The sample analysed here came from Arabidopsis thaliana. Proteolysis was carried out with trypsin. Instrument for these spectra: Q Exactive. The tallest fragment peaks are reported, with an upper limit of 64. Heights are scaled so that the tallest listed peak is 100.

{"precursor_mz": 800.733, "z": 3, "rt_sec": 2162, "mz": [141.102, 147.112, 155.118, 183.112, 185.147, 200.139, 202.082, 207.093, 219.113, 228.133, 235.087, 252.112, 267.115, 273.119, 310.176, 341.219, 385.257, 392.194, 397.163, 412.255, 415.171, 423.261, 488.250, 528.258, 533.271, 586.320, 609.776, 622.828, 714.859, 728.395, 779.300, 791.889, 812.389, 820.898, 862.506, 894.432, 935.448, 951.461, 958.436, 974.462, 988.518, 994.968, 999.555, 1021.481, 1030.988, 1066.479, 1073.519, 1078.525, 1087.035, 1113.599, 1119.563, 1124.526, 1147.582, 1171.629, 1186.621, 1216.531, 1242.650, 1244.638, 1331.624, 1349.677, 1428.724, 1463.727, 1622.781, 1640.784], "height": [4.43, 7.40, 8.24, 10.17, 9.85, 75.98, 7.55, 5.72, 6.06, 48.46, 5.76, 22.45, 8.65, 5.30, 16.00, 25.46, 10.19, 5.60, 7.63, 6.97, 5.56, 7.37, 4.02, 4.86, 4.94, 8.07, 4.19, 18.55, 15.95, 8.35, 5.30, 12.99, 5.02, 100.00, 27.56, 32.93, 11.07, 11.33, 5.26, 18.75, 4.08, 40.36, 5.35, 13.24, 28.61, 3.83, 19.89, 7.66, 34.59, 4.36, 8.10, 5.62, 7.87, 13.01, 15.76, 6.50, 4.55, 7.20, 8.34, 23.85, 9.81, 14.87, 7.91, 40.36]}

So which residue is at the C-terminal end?
K (lysine).

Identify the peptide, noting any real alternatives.
NILASNFPDGEENHPQTLLYK (confidence 99%)

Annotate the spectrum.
[(147.11, "y1+"), (310.18, "y2+"), (423.26, "y3+"), (862.51, "y7+"), (999.56, "y8+"), (1113.60, "y9+"), (1242.65, "y10+"), (1428.72, "y12+"), (714.86, "y12++"), (1640.78, "y14+"), (820.90, "y14++"), (894.43, "y15++"), (951.46, "y16++"), (994.97, "y17++"), (1087.04, "y19++"), (228.13, "b2+"), (341.22, "b3+"), (412.26, "b4+"), (1622.78, "y14-H2O+"), (812.39, "y14-NH3++"), (1021.48, "y18-H2O++"), (1078.53, "y19-NH3++"), (200.14, "a2+"), (202.08, "int SN"), (273.12, "int ASN")]

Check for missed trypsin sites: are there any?
Zero.

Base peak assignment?
You are looking at y14++ at m/z 820.898, which corresponds to the last 14 residues (PDGEENHPQTLLYK), charge 2+.

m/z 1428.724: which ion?
m/z 1428.724: y12+, the last 12 residues (GEENHPQTLLYK), charge 1+.

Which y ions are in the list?
y1, y2, y3, y7, y8, y9, y10, y12, y14, y15, y16, y17 and y19.